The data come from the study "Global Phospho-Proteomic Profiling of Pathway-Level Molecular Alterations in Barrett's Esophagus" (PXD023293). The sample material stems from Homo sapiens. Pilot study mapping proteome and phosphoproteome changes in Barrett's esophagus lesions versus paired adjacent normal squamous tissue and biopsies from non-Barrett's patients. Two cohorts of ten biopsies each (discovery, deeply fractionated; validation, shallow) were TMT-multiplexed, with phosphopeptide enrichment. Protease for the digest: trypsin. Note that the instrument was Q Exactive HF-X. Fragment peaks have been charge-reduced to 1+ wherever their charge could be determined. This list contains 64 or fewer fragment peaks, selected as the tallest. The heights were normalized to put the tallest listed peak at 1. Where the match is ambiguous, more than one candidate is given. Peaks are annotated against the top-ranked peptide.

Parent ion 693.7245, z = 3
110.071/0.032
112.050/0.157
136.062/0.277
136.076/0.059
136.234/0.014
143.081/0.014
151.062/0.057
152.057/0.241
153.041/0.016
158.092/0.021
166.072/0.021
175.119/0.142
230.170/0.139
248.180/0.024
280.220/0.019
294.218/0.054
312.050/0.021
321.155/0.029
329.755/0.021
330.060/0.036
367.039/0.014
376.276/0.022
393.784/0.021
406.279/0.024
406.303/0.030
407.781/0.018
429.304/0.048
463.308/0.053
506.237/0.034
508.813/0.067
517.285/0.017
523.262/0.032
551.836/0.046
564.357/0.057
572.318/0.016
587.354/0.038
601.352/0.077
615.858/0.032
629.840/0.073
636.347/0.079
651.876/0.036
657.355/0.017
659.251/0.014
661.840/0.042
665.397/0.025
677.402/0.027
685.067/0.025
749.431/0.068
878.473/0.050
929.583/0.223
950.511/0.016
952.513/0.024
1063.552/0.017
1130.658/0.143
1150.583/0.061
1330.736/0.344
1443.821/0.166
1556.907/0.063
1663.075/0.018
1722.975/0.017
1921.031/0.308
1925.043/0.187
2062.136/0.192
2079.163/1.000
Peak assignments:
175.119,y1 +R
523.262,y4 +ANY
636.347,y5 +L
749.431,y6 +I
878.473,y7 +E
1063.552,y9 +NA
1150.583,y10 +S
294.218,b1++ +(+229.16)-K(+229.16)
407.781,b3++ +VQ
929.583,b4 +D
508.813,b5++ +S
1130.658,b6 +N
601.352,b7++ +A
1330.736,b8 +E
1443.821,b9 +I
1556.907,b10 +L
158.092,y1-NH3
321.155,y2-NH3
506.237,y4-NH3
657.355,b8-NH3++
2079.163,prec
136.076,imm(Y)
230.170,cleaved tag
Candidates:
1) (+229.16)-K(+229.16)VQDSNAEILANYR [0.99]
Mods: a TMT 6/10/11-plex tag on the N-terminus and a TMT 6/10/11-plex tag on K1; Chemical formula: C85[13C]8H153N23[15N]2O28; Theoretical neutral mass: 2078.1526 Da; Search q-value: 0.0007; Source protein: Uveal autoantigen with coiled-coil domains and ankyrin repeats (UACA, Q9BZF9); Taxon: Homo sapiens; Order not shown by the fragments: V2-Q3, A11-Y13